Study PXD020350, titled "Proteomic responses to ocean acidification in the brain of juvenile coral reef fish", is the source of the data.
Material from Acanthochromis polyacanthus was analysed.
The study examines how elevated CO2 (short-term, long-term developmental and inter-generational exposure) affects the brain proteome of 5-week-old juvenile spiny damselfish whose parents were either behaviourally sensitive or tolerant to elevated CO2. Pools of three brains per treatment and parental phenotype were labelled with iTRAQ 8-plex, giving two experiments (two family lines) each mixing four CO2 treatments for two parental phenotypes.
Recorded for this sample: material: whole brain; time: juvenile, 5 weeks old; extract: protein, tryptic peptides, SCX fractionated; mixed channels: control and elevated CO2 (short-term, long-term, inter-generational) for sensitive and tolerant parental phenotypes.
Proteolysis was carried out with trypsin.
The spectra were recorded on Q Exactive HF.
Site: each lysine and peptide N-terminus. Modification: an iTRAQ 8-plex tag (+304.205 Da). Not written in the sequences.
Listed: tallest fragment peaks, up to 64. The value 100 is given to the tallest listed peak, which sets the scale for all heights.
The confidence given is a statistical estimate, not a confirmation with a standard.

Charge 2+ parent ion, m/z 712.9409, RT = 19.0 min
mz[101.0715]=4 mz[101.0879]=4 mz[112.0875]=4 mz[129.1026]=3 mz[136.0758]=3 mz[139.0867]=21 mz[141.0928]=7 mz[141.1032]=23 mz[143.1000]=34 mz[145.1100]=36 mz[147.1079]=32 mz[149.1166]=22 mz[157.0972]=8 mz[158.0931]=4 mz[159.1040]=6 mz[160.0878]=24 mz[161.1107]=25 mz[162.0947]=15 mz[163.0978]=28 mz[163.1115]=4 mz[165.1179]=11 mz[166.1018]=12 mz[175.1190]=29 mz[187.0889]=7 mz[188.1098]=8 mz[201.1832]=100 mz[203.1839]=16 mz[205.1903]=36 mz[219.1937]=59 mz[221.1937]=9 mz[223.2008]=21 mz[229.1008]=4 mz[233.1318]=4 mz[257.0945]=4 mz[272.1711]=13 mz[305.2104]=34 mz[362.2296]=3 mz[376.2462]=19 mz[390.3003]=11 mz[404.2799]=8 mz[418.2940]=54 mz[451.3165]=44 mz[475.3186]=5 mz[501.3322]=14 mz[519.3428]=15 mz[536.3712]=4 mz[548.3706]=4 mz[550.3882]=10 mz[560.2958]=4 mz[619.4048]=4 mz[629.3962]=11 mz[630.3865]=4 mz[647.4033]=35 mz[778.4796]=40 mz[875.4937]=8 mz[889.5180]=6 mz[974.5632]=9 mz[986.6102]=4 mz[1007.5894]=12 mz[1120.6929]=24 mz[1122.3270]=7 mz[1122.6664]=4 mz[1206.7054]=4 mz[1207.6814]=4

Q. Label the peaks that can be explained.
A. 451.3165 = y(1); 550.3882 = y(2); 778.4796 = y(4); 1007.5894 = y(6); 418.2940 = b(1); 519.3428 = b(2); 647.4033 = b(3); 875.4937 = b(5); 974.5632 = b(6); 889.5180 = y(5)-NH3; 501.3322 = b(2)-H2O; 629.3962 = b(3)-H2O; 390.3003 = a(1); 619.4048 = a(3); 101.0715 = Imm-Q; 305.2104 = cleaved tag

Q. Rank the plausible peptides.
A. LTQPMVK - 0.98

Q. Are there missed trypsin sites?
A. Zero.

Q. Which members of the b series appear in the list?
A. b1, b2, b3, b5 and b6.